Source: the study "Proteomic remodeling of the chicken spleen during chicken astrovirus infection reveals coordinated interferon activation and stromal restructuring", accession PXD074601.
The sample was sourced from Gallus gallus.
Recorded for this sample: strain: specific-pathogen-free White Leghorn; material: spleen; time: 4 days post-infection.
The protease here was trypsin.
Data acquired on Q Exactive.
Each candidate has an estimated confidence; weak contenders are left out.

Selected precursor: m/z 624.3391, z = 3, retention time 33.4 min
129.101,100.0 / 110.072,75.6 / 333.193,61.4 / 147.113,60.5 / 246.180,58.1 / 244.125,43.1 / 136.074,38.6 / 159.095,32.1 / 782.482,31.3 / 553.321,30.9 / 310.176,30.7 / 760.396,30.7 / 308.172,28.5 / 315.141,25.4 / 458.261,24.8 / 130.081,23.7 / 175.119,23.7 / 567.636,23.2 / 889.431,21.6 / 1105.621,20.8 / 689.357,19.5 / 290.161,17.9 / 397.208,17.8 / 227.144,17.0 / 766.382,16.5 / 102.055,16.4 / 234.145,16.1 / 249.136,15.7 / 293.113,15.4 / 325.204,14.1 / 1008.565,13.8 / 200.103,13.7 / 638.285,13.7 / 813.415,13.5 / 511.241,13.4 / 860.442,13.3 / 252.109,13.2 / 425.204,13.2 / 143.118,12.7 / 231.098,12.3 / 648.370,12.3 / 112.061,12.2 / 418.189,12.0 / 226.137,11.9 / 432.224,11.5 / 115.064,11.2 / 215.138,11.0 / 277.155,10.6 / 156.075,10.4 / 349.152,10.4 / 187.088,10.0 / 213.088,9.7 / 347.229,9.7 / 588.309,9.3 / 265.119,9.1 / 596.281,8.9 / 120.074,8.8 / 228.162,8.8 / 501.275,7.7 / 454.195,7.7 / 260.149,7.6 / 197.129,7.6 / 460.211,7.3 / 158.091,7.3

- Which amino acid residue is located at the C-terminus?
  Lysine, K.

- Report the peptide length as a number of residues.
  A total of 17 residues.

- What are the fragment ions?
  Imm-E 102.055
Imm-H 110.072
y1-H2O 129.101
a2 143.118
y1 147.113
y2 246.180
b3-H2O 290.161
b3 308.172
b8++ 432.224
y4 458.261
y10++ 553.321
y15+++ 567.636
b6 638.285
int PPEPVK 648.370
b7 766.382
y7 782.482
b15++ 813.415
y9 1008.565
y10 1105.621

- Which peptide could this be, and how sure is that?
  GLHNSEKPPEPVKPDVK
Match confidence: almost certain, 99%